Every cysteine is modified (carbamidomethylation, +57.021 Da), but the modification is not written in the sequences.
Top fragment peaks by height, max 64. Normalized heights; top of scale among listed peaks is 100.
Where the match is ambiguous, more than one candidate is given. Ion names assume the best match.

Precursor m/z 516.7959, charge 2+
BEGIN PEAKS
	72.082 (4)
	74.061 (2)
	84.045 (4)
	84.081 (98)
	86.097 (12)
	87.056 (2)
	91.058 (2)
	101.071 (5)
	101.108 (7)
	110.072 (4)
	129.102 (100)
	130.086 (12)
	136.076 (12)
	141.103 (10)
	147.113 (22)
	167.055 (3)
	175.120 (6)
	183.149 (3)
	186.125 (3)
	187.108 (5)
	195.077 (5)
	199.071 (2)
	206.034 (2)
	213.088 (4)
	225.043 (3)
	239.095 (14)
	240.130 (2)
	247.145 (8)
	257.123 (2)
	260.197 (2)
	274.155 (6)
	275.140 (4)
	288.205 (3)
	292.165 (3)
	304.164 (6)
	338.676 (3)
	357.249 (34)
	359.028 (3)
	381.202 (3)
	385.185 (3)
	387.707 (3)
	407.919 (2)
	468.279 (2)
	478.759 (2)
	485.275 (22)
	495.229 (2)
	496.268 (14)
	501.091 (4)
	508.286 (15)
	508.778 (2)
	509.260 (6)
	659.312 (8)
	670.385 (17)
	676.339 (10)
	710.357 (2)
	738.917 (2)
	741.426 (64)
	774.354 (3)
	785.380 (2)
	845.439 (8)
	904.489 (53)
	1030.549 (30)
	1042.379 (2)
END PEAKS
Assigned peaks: y1 +K = 147.113 | y2 +L = 260.197 | y3 +P = 357.249 | y6 +GQQ = 670.385 | y7 +A = 741.426 | y8 +Y = 904.489 | b2 +KY = 292.165 | b6 = 676.339 | b6^2 = 338.676 | y1-H2O = 129.102 | y1-NH3 = 130.086 | y4-NH3 = 468.279 | b2-H2O = 274.155 | b2-NH3 = 275.140 | b6-NH3 = 659.312 | a1 = 101.108 | precursor-NH3^2 = 508.286 | int QQ = 257.123 | int AGQQ = 385.185 | imm Q-NH3 = 84.045 | imm K-NH3 = 84.081 | imm L/I = 86.097 | imm Q = 101.071 | imm Y = 136.076
Suggested sequence: KYAGQQPLK
How sure: 99%
Next best: none found
Theoretical neutral mass: 1031.5764 Da
Precursor mass error: +0.8 ppm
Observed mass: 1031.577 Da
Order not shown by the fragments: G4-Q6

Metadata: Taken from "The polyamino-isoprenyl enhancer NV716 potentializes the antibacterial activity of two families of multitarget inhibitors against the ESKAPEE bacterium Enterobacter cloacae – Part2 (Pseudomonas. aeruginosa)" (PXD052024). Taxon: Pseudomonas aeruginosa BWHPSA046. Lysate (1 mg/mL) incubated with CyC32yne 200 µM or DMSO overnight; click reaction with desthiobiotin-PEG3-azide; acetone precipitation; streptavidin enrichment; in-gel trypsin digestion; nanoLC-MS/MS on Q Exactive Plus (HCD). Recorded for this sample: strain: PAO1; material: total cell lysate; extract: streptavidin enrichment of desthiobiotin-clicked proteins. Protease for the digest: trypsin. The mass spectrometer used for acquisition was Q Exactive Plus. Processing: isotope clusters collapsed and converted to charge 1; other peaks left as measured.